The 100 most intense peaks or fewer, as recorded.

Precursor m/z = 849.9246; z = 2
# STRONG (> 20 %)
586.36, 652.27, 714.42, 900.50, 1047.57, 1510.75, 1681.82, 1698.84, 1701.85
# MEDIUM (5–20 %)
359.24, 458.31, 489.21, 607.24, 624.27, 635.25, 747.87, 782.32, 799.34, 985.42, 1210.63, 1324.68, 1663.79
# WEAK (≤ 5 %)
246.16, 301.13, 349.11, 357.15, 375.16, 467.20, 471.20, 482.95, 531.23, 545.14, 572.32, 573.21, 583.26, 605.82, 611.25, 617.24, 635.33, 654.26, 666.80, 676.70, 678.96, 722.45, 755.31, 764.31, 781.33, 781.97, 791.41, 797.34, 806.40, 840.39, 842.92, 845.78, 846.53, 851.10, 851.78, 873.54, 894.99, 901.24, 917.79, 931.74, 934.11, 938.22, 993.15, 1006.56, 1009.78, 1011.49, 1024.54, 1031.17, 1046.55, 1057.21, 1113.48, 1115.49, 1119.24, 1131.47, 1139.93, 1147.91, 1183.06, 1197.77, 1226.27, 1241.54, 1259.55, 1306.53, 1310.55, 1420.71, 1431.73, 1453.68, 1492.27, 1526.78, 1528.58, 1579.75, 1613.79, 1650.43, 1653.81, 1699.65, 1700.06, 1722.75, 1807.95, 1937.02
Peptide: STWNYFWQQVLAR
ID confidence: almost certain, 99%
Molecular formula: C81H111N21O20; Calculated monoisotopic mass: 1697.8314 Da; Share of listed intensity explained: 67%; Bond coverage: 11 of 12; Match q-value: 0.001; Observed mass: 1697.835 Da; Residues the ladder does not order: A12-R13
Labelled peaks:
  246.16 y2
  301.13 int WN
  357.15 b3-H2O
  359.24 y3
  375.16 b3
  458.31 y4
  471.20 b4-H2O
  489.21 b4
  586.36 y5
  605.82 y9++
  624.27 a5
  635.25 b5-NH3
  652.27 b5
  714.42 y6
  781.33 b6-H2O
  782.32 b6-NH3
  799.34 b6
  806.40 y12++
  900.50 y7
  985.42 b7
  1047.57 y8
  1113.48 b8
  1210.63 y9
  1241.54 b9
  1324.68 y10
  1453.68 b11
  1510.75 y11
  1698.84 parent

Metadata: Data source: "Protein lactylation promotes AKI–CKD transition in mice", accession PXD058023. Taxon: Mus musculus. The study asks whether protein lactylation drives the transition from acute kidney injury to chronic kidney disease in mice. Severe and moderate ischemic AKI models (35 or 25 min bilateral renal ischemia) were compared, and the lactylome of kidney tissue was profiled over time after injury. Digested with trypsin. Spectra were acquired on timsTOF Pro. Fragments with a clear isotope pattern were recalculated as singly charged ions.